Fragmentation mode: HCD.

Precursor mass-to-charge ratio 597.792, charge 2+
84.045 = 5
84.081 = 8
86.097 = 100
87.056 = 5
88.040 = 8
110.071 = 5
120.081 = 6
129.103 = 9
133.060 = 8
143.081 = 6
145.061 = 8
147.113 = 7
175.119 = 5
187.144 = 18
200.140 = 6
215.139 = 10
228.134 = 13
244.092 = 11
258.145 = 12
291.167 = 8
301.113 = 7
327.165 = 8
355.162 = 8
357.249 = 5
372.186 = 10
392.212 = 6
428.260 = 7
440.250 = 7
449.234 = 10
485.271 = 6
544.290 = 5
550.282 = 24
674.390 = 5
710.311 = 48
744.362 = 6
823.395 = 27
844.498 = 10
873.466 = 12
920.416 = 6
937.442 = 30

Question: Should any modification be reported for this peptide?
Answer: Yes, record carbamidomethylation on C6.

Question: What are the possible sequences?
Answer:
* SGLNLC[Carbamidomethyl]TGTGSK, 0.99

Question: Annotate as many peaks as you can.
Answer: y1 147.113, y3 291.167, y4 392.212, y5 449.234, y6 550.282, y7 710.311, y8 823.395, y9 937.442, b2 145.061, b3 258.145, b4 372.186, b5 485.271, y1-18 129.103, y9-17 920.416, b4-17 355.162, internal-LN-28 200.140, internal-LN 228.134, immonium K-17 84.081, immonium L/I 86.097, immonium N 87.056

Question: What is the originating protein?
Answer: NAD kinase 2, mitochondrial (NADK2, Q4G0N4), residues 306 to 317.

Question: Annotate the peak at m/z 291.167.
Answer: m/z: 291.167 | Ion: y3 | Description: the last 3 residues (GSK), charge 1+

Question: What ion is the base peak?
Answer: m/z 86.097 is identified as immonium L/I, representing the immonium ion of leucine or isoleucine.